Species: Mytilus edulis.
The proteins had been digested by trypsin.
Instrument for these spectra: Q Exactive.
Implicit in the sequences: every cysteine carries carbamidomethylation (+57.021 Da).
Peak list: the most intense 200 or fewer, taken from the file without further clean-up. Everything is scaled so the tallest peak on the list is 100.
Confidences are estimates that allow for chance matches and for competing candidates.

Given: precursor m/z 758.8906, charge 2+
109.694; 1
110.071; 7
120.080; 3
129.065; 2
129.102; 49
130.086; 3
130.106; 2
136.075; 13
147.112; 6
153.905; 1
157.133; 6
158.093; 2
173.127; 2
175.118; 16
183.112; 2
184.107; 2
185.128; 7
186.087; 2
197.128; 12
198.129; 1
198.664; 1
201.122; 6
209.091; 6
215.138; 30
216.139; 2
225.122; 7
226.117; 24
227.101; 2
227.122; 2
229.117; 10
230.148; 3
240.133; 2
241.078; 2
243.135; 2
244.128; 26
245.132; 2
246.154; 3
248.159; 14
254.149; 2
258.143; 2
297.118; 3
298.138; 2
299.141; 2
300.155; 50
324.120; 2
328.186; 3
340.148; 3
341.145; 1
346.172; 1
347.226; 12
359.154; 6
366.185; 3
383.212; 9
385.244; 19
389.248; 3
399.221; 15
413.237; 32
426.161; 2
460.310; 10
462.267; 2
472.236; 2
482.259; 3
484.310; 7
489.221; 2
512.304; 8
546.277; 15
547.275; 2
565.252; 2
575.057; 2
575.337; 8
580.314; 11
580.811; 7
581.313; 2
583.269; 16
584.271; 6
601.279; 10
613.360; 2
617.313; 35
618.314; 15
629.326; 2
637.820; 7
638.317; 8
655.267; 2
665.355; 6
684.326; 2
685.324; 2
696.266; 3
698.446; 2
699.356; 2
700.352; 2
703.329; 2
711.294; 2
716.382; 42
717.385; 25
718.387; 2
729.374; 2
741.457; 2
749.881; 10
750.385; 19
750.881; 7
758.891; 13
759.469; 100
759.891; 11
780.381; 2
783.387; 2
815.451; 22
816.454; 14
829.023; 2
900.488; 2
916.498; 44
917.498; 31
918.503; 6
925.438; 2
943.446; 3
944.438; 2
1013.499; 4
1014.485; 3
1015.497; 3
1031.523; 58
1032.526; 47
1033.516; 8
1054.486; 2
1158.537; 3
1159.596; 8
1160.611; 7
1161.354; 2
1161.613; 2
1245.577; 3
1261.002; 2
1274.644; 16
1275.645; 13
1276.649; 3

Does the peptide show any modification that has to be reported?
None.

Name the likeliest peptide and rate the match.
EIDKDTVVAYHAR (0.99)

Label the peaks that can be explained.
- y_9, 1031.523
- y_9 M+1, 1032.526
- y_8, 916.498
- y_6, 716.382
- y_5, 617.313
- y_8 M+1, 917.498
- a_2, 215.138
- DK internal, 244.128
- y_6 M+1, 717.385
- y_7, 815.451
- b_5-H2O, 583.269
- y_1, 175.118
- y_11, 1274.644
- y_5 M+1, 618.314
- y_4, 546.277
- y_7 M+1, 816.454
- p 2+, 758.891
- y_11 M+1, 1275.645
- imm. Y, 136.075
- y_10 2+, 580.314
- p-H2O 2+, 749.881
- b_5, 601.279
- ID internal, 229.117
- y_3, 383.212
- y_11 2+ M+1, 638.317
- imm. H, 110.071
- b_2-H2O, 225.122
- y_11 2+, 637.820
- y_10 2+ M+1, 580.811
- TV internal, 201.122
- DKD internal, 359.154
- b_5-H2O M+1, 584.271
- y_8 M+2, 918.503
- b_3-H2O, 340.148
- y_2, 246.154
- y_11 M+2, 1276.649
- y_3-NH3, 366.185
- DK internal M+1, 245.132
- y_6-NH3, 699.356
- TV-H2O internal, 183.112
- y_10 2+ M+2, 581.313
- IDKD internal, 472.236
- y_4 M+1, 547.275
- a_2 M+1, 216.139
- b_7-H2O, 783.387
- y_6 M+2, 718.387
- TV-CO internal, 173.127
- b_2, 243.135
- y_1-NH3, 158.093

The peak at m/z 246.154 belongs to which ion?
Identity of m/z 246.154: y_2 - the last 2 residues (AR), charge 1+.

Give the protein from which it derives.
Uncharacterized protein (MEDL_20850, A0A8S3RHM0), residues 7 to 19 (other genes whose proteins hold it: 1).

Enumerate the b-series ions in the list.
b2 and b5.

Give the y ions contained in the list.
y1, y2, y3, y4, y5, y6, y7, y8, y9, y10 and y11.